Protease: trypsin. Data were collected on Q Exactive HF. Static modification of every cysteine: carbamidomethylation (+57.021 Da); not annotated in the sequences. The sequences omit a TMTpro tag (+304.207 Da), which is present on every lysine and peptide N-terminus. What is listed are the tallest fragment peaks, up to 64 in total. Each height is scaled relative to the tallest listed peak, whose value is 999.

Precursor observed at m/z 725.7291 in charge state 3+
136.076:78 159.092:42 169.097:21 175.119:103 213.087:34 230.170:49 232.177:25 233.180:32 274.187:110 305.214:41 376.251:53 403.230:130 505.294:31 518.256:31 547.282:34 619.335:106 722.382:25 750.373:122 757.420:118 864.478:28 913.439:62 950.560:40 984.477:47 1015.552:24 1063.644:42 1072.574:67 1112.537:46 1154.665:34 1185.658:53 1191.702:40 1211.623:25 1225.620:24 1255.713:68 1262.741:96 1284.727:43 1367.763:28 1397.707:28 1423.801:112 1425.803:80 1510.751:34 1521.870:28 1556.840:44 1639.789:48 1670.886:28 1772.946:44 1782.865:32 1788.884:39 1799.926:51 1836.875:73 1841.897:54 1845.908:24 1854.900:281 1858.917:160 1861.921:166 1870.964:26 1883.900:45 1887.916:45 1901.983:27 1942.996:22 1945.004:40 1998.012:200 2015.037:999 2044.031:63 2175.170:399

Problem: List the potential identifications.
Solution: AENMYAQIKDEVR (99%)

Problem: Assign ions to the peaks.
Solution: imm. Y (136.076), y(1)+ (175.119), y(2)+ (274.187), intact tag (305.214), b(1)+ (376.251), y(3)+ (403.230), b(2)+ (505.294), y(4)+ (518.256), b(3)+ (619.335), a(4)+ (722.382), b(4)+ (750.373), b(5)+ (913.439), y(5)+ (950.560), b(6)+ (984.477), y(6)+ (1063.644), b(7)+ (1112.537), y(7)+ (1191.702), b(8)+ (1225.620), y(8)+ (1262.741), y(9)+ (1425.803), y(10)+ (1556.840), y(11)+ (1670.886), b(10)+ (1772.946), y(12)+ (1799.926), b(11)+ (1901.983), prec+ (2175.170)

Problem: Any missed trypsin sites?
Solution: 1, C-terminal to K9.

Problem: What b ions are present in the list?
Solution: b1, b2, b3, b4, b5, b6, b7, b8, b10 and b11.